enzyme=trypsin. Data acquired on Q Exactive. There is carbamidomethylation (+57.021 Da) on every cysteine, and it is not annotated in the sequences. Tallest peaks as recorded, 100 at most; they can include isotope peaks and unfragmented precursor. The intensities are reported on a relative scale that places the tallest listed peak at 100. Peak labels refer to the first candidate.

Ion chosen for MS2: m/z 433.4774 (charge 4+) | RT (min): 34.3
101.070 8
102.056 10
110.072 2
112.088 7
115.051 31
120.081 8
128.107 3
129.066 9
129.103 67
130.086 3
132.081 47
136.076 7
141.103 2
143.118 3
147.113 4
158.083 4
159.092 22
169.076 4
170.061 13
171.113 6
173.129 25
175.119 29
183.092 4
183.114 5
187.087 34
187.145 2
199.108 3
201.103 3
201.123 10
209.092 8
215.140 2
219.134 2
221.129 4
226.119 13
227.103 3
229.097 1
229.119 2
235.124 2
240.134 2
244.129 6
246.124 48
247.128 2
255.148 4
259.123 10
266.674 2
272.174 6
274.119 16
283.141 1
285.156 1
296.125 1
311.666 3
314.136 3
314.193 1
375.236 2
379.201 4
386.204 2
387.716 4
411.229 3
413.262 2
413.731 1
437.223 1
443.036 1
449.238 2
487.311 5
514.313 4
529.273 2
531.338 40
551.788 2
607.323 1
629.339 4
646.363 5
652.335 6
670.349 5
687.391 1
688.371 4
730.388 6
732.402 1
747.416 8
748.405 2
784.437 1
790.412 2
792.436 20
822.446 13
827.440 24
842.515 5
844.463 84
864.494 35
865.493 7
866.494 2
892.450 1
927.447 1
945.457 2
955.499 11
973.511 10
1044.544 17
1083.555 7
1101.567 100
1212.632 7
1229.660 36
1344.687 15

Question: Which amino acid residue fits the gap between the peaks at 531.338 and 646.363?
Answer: They sit 115.025 apart, and that matches aspartate (D) (residue mass 115.027).

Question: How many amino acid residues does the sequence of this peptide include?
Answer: Residues: 15.

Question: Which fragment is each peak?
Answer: 175.119 (y1 +R); 531.338 (y4 +TVR); 646.363 (y5 +D); 747.416 (y6 +T); 844.463 (y7 +P); 973.511 (y8 +E); 1044.544 (y9 +A); 1101.567 (y10 +G); 1229.660 (y11 +K); 1344.687 (y12 +D); 274.119 (b2 +SW); 314.193 (y2-NH3); 413.262 (y3-NH3); 514.313 (y4-NH3); 629.339 (y5-NH3); 730.388 (y6-NH3); 827.440 (y7-NH3); 413.731 (y7-H2O++); 955.499 (y8-H2O); 1083.555 (y10-H2O); 1212.632 (y11-NH3); 246.124 (a2); 101.070 (internal GA-CO); 129.066 (internal GA); 171.113 (internal PT-CO); 173.129 (internal TV-CO); 183.114 (internal TV-H2O); 199.108 (internal PT); 201.123 (internal TV); 209.092 (internal EP-H2O); 227.103 (internal EP); 229.119 (internal LD); 244.129 (internal DK); 296.125 (internal PTD-H2O); 314.136 (internal PTD); 386.204 (internal KGAE); 670.349 (internal PTDTVR); 102.056 (immonium E); 112.088 (immonium R-NH3); 159.092 (immonium W); 247.128 (a2 iso1)

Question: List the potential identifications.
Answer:
#1 SWLDKGAEPTDTVRR [95%]